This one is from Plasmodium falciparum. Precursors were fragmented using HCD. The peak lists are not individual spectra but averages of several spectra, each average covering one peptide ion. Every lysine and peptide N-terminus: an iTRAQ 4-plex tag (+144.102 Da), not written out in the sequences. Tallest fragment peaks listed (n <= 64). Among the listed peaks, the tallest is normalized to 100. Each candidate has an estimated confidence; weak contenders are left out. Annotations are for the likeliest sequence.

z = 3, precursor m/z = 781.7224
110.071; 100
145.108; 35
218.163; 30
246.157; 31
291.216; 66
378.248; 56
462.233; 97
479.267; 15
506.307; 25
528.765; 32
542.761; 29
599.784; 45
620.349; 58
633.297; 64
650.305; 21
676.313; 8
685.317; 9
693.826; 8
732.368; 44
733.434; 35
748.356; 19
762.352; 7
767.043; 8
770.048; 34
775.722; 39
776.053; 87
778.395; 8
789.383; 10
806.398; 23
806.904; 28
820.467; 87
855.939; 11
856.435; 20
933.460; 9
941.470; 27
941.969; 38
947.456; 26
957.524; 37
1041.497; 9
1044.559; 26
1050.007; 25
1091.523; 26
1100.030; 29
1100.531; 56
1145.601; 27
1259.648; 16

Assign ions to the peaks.
291.22 -> y1 | 378.25 -> y2 | 506.31 -> y3 | 620.35 -> y4 | 733.43 -> y5 | 820.47 -> y6 | 957.52 -> y7 | 479.27 -> y7(2+) | 1044.56 -> y8 | 1145.60 -> y9 | 1259.65 -> y10 | 806.40 -> y14(2+) | 855.94 -> y15(2+) | 941.47 -> y17(2+) | 246.16 -> b1 | 462.23 -> b3 | 633.30 -> b5 | 732.37 -> b6 | 789.38 -> b7 | 947.46 -> b9 | 542.76 -> b10(2+) | 599.78 -> b11(2+) | 650.31 -> b12(2+) | 693.83 -> b13(2+) | 762.35 -> b14(2+) | 685.32 -> b13-17(2+) | 218.16 -> a1 | 775.72 -> p-18(3+) | 776.05 -> p-17(3+) | 110.07 -> immonium H | 145.11 -> cleaved tag | 806.90 -> y14(2+) M+1 | 856.44 -> y15(2+) M+1 | 941.97 -> y17(2+) M+1

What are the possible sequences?
TTDGNVGTGHNTSHSLNQSK (prob. 99%)